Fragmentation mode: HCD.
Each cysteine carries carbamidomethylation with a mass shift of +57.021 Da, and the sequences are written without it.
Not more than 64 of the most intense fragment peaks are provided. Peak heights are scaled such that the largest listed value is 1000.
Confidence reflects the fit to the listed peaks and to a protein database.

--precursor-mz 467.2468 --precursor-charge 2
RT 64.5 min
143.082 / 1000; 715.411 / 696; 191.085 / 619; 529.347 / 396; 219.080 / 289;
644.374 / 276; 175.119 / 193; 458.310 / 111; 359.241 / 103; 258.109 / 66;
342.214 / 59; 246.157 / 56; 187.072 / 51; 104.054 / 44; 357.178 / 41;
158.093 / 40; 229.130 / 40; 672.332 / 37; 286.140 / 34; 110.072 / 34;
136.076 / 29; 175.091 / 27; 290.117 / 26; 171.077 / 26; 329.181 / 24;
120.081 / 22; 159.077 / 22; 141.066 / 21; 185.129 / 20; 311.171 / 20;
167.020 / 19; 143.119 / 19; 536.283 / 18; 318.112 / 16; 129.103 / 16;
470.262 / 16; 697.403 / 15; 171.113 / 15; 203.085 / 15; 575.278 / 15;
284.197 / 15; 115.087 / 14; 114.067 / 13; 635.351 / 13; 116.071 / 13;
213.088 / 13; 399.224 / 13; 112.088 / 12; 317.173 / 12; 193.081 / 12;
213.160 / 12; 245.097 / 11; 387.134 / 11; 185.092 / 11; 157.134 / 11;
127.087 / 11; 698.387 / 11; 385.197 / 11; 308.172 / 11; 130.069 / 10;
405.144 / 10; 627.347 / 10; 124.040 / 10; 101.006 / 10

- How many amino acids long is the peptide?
  Peptide length = 9 residues.

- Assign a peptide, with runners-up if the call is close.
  {"SMADAVLAR": 0.99}

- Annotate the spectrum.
  104.054 imm(M)
112.088 imm(R-17)
143.119 int(AV-28)
157.134 int(LA-28)
158.093 y1-17
159.077 int(AD-28)
171.113 int(AV)
175.091 int(MA-28)
175.119 y1
185.129 int(LA)
187.072 int(AD)
191.085 a2
203.085 int(MA)
213.160 int(VL)
219.080 b2
229.130 y2-17
246.157 y2
258.109 int(ADA)
284.197 int(AVL)
286.140 int(DAV)
290.117 b3
318.112 int(MAD)
342.214 y3-17
357.178 int(ADAV)
359.241 y3
387.134 b4-18
399.224 int(DAVL)
405.144 b4
458.310 y4
529.347 y5
627.347 y6-17
644.374 y6
697.403 y7-18
698.387 y7-17
715.411 y7